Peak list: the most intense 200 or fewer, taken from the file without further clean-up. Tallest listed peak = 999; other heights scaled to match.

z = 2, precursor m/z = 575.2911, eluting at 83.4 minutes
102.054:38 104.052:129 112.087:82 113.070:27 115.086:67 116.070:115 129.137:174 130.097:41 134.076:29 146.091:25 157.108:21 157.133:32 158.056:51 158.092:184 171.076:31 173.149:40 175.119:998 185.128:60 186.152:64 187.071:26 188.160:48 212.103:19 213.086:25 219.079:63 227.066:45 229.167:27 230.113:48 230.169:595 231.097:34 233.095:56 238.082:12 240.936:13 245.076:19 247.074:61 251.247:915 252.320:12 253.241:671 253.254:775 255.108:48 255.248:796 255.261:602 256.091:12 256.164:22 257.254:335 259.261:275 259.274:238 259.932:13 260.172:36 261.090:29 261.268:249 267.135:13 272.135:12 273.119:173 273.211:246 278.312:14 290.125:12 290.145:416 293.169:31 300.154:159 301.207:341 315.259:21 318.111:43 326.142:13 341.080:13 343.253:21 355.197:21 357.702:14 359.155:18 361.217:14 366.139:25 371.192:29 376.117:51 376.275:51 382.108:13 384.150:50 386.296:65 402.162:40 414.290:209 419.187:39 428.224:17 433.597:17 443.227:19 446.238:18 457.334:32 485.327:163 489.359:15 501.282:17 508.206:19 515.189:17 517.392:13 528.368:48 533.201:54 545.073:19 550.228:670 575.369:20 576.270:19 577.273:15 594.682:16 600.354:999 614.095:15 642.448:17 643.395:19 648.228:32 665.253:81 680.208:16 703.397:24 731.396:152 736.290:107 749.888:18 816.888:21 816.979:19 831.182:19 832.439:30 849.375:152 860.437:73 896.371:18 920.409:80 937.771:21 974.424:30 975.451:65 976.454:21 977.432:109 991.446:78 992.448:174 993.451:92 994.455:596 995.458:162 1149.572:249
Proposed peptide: (+229.16)-ALADMEDR (99%)
PTMs: a TMT 6/10/11-plex tag on the N-terminus
Elemental formula: C44[13C]4H81N12[15N]O17S
Calculated monoisotopic mass: 1148.5699 Da
Precursor error: -1.9 ppm
From protein: Solute carrier family 4 (Sodium borate transporter), member 11 (MGAL_10B053713, A0A8B6GND0)
Protein's organism: Mytilus galloprovincialis
Measured neutral mass: 1148.568 Da
Annotation: [(102.054, "Imm-E"), (104.052, "Imm-M"), (112.087, "Imm-R-NH3"), (129.137, "reporter ion"), (157.108, "y1-H2O"), (158.092, "y1-NH3"), (175.119, "y1"), (230.169, "intact tag"), (272.135, "y2-H2O"), (273.119, "y2-NH3"), (273.211, "a1"), (290.145, "y2"), (300.154, "int. LAD"), (301.207, "b1"), (318.111, "int. ADM"), (376.117, "int. DME"), (386.296, "a2"), (402.162, "y3-NH3"), (414.290, "b2"), (419.187, "y3"), (457.334, "a3"), (485.327, "b3"), (533.201, "y4-NH3"), (550.228, "y4"), (600.354, "b4"), (648.228, "y5-NH3"), (665.253, "y5"), (703.397, "a5"), (731.396, "b5"), (736.290, "y6"), (832.439, "a6"), (849.375, "y7"), (860.437, "b6"), (1149.572, "precursor")]

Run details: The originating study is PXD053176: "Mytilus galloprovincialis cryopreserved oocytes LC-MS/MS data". Source organism: Mytilus galloprovincialis. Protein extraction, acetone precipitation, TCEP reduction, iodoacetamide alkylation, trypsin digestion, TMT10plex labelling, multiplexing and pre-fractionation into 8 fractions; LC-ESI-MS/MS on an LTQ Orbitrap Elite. The sample: material: oocytes; multiplexed conditions: seawater control, DMSO 1.5 M, ethylene glycol 1.5 M, each cryoprotectant with flash freezing or monitored slow freezing; fraction: 1. The sample was digested using trypsin. Instrument for these spectra: LTQ Orbitrap Elite.